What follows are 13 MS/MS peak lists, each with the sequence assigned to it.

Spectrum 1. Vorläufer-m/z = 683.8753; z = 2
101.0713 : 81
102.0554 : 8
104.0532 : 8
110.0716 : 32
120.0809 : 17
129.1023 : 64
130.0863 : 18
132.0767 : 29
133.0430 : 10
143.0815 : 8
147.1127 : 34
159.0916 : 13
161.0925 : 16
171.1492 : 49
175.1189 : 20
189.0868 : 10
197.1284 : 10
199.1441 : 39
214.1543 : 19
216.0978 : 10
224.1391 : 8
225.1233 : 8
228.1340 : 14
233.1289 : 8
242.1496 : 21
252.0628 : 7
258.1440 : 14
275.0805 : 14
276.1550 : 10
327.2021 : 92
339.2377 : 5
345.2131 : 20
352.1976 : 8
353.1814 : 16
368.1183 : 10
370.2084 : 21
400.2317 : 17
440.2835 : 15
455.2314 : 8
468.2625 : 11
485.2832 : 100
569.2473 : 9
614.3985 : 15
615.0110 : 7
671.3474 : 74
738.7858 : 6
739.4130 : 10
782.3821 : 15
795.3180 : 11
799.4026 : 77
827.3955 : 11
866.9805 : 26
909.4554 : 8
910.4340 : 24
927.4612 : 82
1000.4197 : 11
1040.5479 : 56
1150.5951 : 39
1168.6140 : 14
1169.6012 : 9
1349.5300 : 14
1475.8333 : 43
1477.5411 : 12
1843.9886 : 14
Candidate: VVQLQQGEPNVR 0.99
Mass error: -0.3 ppm
Intensity explained: 58%
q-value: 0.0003
Protein: Arginine--tRNA ligase, cytoplasmic (NEMVEDRAFT_v1g229489, A7S644)
Order not shown by the fragments: G7-E8, P9-V11
Peak annotations:
101.07	immonium Q
102.06	immonium E
171.15	a2
175.12	y1
199.14	b2
214.15	int QL-CO
228.13	int VQ
242.15	int QL
327.20	b3
370.21	int QLQ
440.28	b4
455.23	y8-H2O 2+
485.28	y4
671.35	y6
782.38	y7-NH3
799.40	y7
909.46	y8-H2O
910.43	y8-NH3
927.46	y8
1040.55	y9
1150.60	y10-H2O
1168.61	y10

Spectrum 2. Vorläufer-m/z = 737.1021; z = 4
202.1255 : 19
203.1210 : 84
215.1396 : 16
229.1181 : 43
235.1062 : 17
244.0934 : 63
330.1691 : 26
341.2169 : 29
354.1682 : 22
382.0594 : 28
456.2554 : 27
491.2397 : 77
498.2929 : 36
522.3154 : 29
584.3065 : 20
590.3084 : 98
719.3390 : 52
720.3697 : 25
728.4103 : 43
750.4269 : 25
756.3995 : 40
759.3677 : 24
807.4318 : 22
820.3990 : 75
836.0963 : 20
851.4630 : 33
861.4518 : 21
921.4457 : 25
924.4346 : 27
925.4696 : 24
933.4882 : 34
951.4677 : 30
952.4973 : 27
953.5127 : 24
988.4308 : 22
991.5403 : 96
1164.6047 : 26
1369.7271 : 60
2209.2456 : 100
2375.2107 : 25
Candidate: SLEELEDDLGFLRDQYTTTEVNMAR 0.90
Mass error: +1.1 ppm
Intensity explained: 27%
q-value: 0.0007
Protein: Prefoldin subunit 3 (NEMVEDRAFT_v1g176056, A7T0Y5)
Order not shown by the fragments: S1-E3, E4-L9, G10-R13, D14-T17, N22-R25
Peak annotations:
330.17	b3
491.24	y4
590.31	y5
719.34	y6
759.37	b13 2+
820.40	y7
921.45	y8
951.47	y16 2+

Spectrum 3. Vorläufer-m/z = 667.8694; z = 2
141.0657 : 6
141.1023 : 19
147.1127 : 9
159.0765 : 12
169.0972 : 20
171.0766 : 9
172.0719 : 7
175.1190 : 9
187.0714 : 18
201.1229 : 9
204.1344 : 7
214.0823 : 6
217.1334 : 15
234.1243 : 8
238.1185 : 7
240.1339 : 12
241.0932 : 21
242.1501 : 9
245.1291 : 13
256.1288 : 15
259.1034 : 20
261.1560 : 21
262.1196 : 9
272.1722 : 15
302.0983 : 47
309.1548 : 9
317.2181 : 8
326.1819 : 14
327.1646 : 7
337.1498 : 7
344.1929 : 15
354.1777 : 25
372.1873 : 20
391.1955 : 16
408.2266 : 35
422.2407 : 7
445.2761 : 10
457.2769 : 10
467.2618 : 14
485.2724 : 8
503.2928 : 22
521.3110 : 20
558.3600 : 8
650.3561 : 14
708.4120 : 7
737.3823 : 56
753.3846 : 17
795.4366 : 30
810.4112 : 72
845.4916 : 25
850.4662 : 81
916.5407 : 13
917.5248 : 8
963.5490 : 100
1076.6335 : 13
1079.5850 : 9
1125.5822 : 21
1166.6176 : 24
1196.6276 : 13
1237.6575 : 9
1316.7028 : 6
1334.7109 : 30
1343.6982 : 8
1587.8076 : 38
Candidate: GGGSILLSELFNK 0.99
Mass error: +0.1 ppm
Intensity explained: 45%
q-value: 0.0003
Protein: Spermatogenesis-associated protein 20-like TRX domain-containing protein (NEMVEDRAFT_v1g171824, A7SLB5)
Order not shown by the fragments: none
Peak annotations:
147.11	y1
172.07	b3
201.12	int SI
234.12	int FN-CO
241.09	b4-H2O
259.10	b4
261.16	y2
262.12	int FN
344.19	a5
354.18	b5-H2O
372.19	b5
391.20	y3-NH3
408.23	y3
457.28	a6
467.26	b6-H2O
485.27	b6
521.31	y4
650.36	y5
737.38	y6
850.47	y7
963.55	y8
1076.63	y9

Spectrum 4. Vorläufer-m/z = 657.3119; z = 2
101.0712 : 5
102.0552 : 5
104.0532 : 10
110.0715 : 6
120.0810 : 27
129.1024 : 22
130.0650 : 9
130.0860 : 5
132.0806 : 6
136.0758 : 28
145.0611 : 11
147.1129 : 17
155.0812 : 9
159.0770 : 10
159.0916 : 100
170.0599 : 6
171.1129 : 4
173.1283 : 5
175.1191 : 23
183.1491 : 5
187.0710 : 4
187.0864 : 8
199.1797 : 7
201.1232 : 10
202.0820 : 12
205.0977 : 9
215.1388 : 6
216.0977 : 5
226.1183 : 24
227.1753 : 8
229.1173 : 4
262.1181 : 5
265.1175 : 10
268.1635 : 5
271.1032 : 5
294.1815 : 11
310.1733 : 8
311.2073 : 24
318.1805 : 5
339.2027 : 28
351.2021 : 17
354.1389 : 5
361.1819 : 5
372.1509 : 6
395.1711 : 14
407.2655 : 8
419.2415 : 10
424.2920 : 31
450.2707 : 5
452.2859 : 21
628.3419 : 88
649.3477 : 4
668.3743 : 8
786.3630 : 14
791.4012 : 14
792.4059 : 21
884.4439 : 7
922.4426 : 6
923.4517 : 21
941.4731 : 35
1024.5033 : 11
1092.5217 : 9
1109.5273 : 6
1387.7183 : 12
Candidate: DAWGTDFAVGFK 0.99
Mass error: +0.3 ppm
Intensity explained: 34%
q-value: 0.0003
Protein: Neurexin-4 (NEMVEDRAFT_v1g240263, A7RRW5)
Order not shown by the fragments: D1-A2, T5-D6, F7-A8
Peak annotations:
120.08	immonium F
129.10	y1-H2O
130.09	y1-NH3
147.11	y1
159.08	a2
159.09	immonium W
187.07	b2
294.18	y2
318.18	int FAV
351.20	y3
450.27	y4
668.37	y6
884.44	y8
923.45	y9-H2O
941.47	y9
1109.53	y10-H2O

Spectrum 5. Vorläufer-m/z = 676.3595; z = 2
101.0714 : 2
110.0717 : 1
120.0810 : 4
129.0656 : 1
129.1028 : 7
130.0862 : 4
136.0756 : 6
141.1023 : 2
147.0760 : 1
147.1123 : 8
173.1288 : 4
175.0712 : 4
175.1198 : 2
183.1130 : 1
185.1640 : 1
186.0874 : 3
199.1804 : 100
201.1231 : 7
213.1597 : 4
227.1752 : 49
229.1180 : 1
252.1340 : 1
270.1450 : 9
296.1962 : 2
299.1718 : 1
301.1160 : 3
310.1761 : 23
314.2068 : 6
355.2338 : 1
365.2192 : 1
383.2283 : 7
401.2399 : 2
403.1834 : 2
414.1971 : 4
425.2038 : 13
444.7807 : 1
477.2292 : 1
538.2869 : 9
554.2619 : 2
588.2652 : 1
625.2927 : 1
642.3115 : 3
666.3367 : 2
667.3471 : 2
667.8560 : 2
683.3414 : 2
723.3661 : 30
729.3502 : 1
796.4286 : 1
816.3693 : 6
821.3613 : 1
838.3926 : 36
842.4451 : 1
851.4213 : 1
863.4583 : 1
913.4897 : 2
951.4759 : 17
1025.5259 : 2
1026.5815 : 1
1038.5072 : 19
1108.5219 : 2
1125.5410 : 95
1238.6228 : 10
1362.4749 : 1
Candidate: ILSSLDGQIDYK 0.99
Mass error: +1.0 ppm
Intensity explained: 89%
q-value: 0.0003
Order not shown by the fragments: G7-Q8
Peak annotations:
101.07	immonium Q
129.10	y1-H2O
130.09	y1-NH3
136.08	immonium Y
147.08	int SS-CO
147.11	y1
173.13	int LS-CO
175.07	int SS
183.11	int LS-H2O
186.09	int GQ
199.18	a2
201.12	int LS
227.18	b2
229.12	int LD
296.20	b3-H2O
299.17	int GQI
301.12	int DGQ
310.18	y2
314.21	b3
383.23	b4-H2O
401.24	b4
403.18	int SSLD
414.20	int LDGQ
425.20	y3
538.29	y4
667.35	parent-H2O 2+
723.37	y6
821.36	y7-NH3
838.39	y7
951.48	y8
1038.51	y9
1108.52	y10-NH3
1125.54	y10
1238.62	y11

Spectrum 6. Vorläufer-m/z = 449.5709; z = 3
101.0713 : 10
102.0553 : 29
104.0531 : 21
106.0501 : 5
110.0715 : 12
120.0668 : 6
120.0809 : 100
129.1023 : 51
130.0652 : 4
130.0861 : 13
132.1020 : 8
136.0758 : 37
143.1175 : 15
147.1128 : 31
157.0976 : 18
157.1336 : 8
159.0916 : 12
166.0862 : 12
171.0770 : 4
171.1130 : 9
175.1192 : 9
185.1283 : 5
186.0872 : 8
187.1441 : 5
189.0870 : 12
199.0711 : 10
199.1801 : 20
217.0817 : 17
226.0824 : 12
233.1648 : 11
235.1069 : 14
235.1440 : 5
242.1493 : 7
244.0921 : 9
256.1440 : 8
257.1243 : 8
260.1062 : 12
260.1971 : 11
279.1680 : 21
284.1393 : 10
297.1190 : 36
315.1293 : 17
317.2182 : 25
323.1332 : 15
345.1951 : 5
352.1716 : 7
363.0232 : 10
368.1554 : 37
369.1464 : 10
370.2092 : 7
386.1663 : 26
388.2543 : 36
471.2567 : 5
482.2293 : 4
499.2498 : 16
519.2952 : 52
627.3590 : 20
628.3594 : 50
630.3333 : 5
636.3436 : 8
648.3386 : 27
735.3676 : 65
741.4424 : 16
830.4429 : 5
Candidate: ENAALLSEMAGLK 0.99
Mass error: -0.2 ppm
Intensity explained: 58%
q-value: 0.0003
Protein: Uncharacterized protein (NEMVEDRAFT_v1g220404, A7T0F6)
Order not shown by the fragments: E1-N2
Peak annotations:
102.06	a1
104.05	immonium M
129.10	y1-H2O
130.09	y1-NH3
143.12	int GL-CO
147.11	y1
157.13	int AL-CO
171.11	int GL
185.13	int AL
186.09	int NA
189.09	int SE-CO
199.07	int SE-H2O
217.08	int SE
226.08	b2-H2O
242.15	int AGL
244.09	b2
257.12	int NAA
260.11	int MAG
260.20	y2
297.12	b3-H2O
315.13	b3
317.22	y3
368.16	b4-H2O
370.21	int NAAL
386.17	b4
388.25	y4
471.26	a5
499.25	b5
519.30	y5
630.33	y6-H2O
648.34	y6
735.37	y7
830.44	y8-H2O

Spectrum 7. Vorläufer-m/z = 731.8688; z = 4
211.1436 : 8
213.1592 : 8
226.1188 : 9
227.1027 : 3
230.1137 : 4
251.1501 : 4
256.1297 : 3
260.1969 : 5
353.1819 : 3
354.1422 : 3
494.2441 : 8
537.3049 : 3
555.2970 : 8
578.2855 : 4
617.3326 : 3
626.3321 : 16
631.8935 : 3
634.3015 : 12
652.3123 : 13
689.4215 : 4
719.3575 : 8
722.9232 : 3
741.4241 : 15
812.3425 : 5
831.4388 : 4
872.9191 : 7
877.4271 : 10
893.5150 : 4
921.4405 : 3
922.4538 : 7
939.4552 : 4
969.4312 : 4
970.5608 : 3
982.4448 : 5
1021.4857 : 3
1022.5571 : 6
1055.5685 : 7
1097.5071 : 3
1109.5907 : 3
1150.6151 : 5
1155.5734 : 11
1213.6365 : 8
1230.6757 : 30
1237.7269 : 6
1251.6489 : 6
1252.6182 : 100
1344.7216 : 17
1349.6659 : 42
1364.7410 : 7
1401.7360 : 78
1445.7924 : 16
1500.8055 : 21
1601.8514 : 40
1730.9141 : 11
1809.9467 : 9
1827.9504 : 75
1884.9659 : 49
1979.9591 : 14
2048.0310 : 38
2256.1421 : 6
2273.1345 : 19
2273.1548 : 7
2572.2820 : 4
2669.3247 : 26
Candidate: TGPPPMAPQYGPETVGNPYPYGRPKPR 0.99
Mass error: +0.7 ppm
Intensity explained: 56%
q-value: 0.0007
Protein: DUF4476 domain-containing protein (NEMVEDRAFT_v1g215767, A7SQC8)
Order not shown by the fragments: T1-P3, P5-A7, P8-Q9, P18-Y19, P20-R27
Peak annotations:
226.12	int PQ
227.10	int PE
256.13	b3
353.18	b4
494.24	int PPPMA
634.30	b7-H2O
652.31	b7
877.43	b9
970.56	y8
1097.51	b11
1213.64	y10-NH3
1230.68	y10
1344.72	y11
1401.74	y12
1500.81	y13
1601.85	y14
1730.91	y15
1809.95	y16-H2O
1827.95	y16
1884.97	y17
2048.03	y18
2256.14	y20-NH3
2273.15	y20
2572.28	y23
2669.32	y24

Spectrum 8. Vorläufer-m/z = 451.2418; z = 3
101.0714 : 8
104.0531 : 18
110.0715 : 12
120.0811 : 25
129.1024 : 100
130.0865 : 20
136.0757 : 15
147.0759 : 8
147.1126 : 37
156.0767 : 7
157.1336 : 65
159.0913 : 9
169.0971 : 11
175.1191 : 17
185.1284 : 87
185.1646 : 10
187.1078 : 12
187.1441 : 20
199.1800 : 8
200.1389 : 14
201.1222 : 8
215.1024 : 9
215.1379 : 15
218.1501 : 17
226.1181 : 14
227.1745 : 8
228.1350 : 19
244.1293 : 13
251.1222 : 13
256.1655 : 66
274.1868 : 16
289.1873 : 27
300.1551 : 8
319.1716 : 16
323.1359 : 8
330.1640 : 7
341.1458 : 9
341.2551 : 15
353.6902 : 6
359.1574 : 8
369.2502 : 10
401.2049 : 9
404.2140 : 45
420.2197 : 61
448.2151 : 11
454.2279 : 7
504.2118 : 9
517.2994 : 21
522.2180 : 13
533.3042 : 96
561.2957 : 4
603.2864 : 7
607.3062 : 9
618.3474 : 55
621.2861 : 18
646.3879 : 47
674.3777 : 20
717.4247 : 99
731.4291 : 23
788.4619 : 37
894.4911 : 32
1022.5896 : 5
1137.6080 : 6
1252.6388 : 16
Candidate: VDDKYITIDAAK 0.99
Mass error: +0.4 ppm
Intensity explained: 36%
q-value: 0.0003
Protein: Uncharacterized protein (NEMVEDRAFT_v1g236748, A7RYG0)
Order not shown by the fragments: none
Peak annotations:
129.10	y1-H2O
130.09	y1-NH3
136.08	immonium Y
147.11	y1
187.11	a2
200.14	y2-H2O
201.12	y2-NH3
215.10	b2
218.15	y2
289.19	y3
300.16	int IDA
330.16	int TID
359.16	int DDK
401.20	int TIDA
404.21	y4
517.30	y5
522.22	int DDKY
618.35	y6
621.29	b5
731.43	y7
894.49	y8
1022.59	y9
1137.61	y10
1252.64	y11

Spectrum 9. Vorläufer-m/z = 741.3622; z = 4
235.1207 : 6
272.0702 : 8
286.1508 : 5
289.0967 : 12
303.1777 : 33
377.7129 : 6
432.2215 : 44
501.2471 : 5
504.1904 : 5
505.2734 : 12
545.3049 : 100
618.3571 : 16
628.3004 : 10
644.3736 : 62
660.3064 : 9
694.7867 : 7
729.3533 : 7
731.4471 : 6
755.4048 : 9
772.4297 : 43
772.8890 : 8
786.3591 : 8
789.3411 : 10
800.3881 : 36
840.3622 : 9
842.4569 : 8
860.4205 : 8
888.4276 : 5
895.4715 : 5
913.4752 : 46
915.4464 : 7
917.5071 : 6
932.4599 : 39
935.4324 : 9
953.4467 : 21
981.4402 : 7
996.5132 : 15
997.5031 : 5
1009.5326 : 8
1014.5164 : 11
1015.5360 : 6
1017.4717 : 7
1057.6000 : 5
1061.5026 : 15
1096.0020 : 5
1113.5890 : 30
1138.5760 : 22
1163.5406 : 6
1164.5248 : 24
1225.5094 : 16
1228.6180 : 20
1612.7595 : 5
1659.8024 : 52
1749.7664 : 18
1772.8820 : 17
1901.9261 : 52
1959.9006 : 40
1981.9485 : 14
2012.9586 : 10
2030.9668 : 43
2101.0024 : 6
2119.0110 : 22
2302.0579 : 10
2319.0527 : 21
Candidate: ENRLDTALTVDKGMDLEEC(cam)QVIEQR 0.99
Mass error: +0.8 ppm
Intensity explained: 66%
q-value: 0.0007
Protein: Spectrin beta chain (NEMVEDRAFT_v1g165235, A7S1C0)
Order not shown by the fragments: E1-D5, K12-M14, Q24-R25
Peak annotations:
286.15	y2-NH3
289.10	int C(cam)Q
303.18	y2
377.71	y6-H2O 2+
432.22	y3
501.25	int C(cam)QVI
545.30	y4
628.30	b5
644.37	y5
729.35	b6
755.40	y6-NH3
772.43	y6
772.89	b14 2+
800.39	b7
913.48	b8
932.46	y7
996.51	b9-H2O
1014.52	b9
1061.50	y8
1096.00	b19 2+
1113.59	b10
1228.62	b11
1659.80	b15
1772.88	b16
1901.93	b17
2012.96	b18-H2O
2030.97	b18
2319.05	b20

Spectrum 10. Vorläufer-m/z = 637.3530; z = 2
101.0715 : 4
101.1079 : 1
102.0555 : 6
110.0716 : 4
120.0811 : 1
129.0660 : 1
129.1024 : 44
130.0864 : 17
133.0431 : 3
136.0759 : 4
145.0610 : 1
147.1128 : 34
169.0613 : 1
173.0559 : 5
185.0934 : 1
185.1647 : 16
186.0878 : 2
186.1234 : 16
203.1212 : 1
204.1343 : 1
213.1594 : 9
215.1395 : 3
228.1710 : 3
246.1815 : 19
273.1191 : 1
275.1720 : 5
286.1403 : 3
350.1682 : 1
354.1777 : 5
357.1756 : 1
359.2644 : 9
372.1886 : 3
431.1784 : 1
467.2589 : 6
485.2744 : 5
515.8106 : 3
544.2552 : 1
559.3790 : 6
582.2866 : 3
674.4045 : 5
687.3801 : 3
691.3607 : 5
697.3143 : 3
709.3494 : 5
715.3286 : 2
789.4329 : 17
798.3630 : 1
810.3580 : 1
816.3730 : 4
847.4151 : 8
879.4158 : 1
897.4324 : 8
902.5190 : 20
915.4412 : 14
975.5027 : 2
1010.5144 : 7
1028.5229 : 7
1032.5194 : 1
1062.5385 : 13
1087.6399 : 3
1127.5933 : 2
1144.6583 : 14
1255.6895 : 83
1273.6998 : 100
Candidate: EGGKLDDTVLVK 0.99
Mass error: -0.9 ppm
Intensity explained: 64%
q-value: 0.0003
Order not shown by the fragments: none
Peak annotations:
101.11	immonium K
102.06	a1
129.10	y1-H2O
130.09	y1-NH3
147.11	y1
169.06	b2-H2O
228.17	y2-H2O
246.18	y2
354.18	b4-H2O
359.26	y3
372.19	b4
431.18	int DDTV
467.26	b5-H2O
485.27	b5
515.81	y9 2+
559.38	y5
582.29	b6-H2O
674.40	y6
697.31	b7-H2O
715.33	b7
789.43	y7
798.36	b8-H2O
816.37	b8
897.43	b9-H2O
902.52	y8
915.44	b9
1010.51	b10-H2O
1028.52	b10
1087.64	y10
1127.59	b11
1144.66	y11
1273.70	parent

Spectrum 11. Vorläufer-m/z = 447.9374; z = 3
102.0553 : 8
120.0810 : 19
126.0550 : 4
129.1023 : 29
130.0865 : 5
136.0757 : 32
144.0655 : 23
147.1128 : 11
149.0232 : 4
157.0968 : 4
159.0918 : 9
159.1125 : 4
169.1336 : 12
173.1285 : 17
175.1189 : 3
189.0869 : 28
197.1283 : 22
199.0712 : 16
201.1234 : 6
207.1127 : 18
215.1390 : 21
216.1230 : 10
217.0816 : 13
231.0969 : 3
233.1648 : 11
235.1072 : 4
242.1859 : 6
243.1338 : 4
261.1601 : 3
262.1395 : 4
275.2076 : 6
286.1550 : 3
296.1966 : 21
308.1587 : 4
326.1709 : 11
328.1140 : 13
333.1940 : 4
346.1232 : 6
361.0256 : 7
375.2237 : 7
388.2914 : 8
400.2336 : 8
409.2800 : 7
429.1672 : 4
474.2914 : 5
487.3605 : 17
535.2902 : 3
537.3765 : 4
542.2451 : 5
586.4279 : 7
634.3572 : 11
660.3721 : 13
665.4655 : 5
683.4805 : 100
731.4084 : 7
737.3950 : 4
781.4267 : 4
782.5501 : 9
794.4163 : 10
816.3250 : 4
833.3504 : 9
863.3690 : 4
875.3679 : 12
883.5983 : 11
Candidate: DTEITVPVVLKK 0.99
Mass error: -0.9 ppm
Intensity explained: 46%
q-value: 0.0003
Protein: PCI domain-containing protein (NEMVEDRAFT_v1g20376, A7S347)
Order not shown by the fragments: D1-T2
Peak annotations:
102.06	immonium E
129.10	y1-H2O
130.09	y1-NH3
147.11	y1
189.09	a2
199.07	b2-H2O
217.08	b2
275.21	y2
296.20	int VPV
328.11	b3-H2O
346.12	b3
388.29	y3
409.28	int PVVL
487.36	y4
537.38	int PVVLK
542.25	b5-H2O
586.43	y5
683.48	y6
782.55	y7
883.60	y8

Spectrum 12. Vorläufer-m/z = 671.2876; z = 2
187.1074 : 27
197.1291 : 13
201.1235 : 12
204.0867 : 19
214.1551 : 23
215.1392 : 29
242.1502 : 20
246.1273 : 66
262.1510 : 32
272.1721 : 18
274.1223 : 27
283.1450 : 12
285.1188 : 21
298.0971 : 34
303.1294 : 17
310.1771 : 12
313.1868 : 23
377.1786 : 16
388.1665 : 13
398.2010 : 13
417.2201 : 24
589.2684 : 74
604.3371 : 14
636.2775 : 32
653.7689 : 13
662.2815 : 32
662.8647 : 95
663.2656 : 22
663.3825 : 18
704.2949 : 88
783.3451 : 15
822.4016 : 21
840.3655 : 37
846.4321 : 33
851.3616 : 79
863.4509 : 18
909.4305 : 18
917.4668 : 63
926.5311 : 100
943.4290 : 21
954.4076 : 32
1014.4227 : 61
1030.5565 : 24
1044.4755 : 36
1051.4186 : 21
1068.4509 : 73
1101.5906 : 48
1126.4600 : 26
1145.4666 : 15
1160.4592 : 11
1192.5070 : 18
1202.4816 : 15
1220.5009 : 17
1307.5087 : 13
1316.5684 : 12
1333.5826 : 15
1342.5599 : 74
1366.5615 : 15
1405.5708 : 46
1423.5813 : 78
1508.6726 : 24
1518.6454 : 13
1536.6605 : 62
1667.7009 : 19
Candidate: C(cam)LNNGFC(cam)VDSR 0.99
Mass error: +0.4 ppm
Intensity explained: 19%
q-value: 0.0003
Protein: EGF-like domain-containing protein (NEMVEDRAFT_v1g240820, A7RUQ1)
Order not shown by the fragments: C1-L2, C7-V8, S10-R11
Peak annotations:
246.13	a2
262.15	y2
274.12	b2
377.18	y3
388.17	b3
636.28	y5
662.28	parent-H2O 2+
783.35	y6
840.37	y7
954.41	y8
1051.42	y9-NH3
1068.45	y9

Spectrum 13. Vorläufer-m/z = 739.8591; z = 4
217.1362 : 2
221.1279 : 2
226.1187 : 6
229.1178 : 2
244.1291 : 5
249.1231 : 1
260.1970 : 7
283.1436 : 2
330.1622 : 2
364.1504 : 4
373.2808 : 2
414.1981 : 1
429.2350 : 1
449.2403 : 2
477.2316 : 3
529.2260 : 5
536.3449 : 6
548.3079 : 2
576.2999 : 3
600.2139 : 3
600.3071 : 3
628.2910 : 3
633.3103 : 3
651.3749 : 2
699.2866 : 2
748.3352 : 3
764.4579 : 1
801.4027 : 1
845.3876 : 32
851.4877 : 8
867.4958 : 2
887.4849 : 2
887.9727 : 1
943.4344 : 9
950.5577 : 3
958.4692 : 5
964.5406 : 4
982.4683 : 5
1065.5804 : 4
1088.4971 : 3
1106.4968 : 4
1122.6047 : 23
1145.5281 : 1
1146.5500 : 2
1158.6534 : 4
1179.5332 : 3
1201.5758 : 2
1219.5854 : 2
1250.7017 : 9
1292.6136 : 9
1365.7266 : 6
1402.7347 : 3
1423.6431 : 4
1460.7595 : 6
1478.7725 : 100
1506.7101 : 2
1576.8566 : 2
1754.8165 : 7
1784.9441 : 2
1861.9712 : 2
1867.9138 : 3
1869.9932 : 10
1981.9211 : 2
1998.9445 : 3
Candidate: FTDLVPAHLKEDGESDLMLPDEEEVK 0.90
Mass error: +0.5 ppm
Intensity explained: 21%
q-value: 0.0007
Protein: SKI-interacting protein SKIP SNW domain-containing protein (NEMVEDRAFT_v1g243279, A7S6X7)
Order not shown by the fragments: F1-T2, P6-D16, E22-K26
Peak annotations:
221.13	a2
249.12	b2
364.15	b3
414.20	y7-H2O 2+
449.24	a4
477.23	b4
548.31	a5
576.30	b5
633.31	y5
748.34	y6
845.39	y7
958.47	y8
1754.82	b16
1867.91	b17
1981.92	b18-NH3
1998.94	b18

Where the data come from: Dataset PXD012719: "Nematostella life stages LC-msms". Species sampled: Nematostella vectensis. Protease for the digest: trypsin. The peptides were measured on Q Exactive. The software merged each recognised isotope cluster into one peak at charge 1.